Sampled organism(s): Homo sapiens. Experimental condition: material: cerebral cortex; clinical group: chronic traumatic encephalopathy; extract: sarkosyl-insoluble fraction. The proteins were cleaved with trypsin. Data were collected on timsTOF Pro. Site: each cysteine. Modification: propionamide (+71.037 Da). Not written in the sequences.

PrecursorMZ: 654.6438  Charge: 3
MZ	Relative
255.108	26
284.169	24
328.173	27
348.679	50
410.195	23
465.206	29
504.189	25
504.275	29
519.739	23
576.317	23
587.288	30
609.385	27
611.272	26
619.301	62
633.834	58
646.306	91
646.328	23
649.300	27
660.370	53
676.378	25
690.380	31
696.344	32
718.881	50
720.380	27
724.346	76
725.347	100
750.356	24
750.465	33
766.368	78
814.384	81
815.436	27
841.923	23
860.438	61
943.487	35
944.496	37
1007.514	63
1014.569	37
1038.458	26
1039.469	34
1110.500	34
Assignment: CLEHGIQADGTFDAQASK (very likely, 90%)
Modifications: only the fixed ones | Theoretical neutral mass: 1960.8949 Da | Precursor error: +7.5 ppm | Share of listed intensity explained: 26% | Backbone bonds with an ion: 7 of 17 | Cleavage: one end was not made by the enzyme | Order not fixed by the main ion series: C1-I6, G10-T11, A14-K18
Peak assignments:
- y5, 504.275
- y6, 619.301
- y7, 766.368
- y10, 1039.469
- y11, 1110.500
- b6, 724.346
- b9, 1038.458
- b9(2+), 519.739
- y12-NH3(2+), 611.272
- a6, 696.344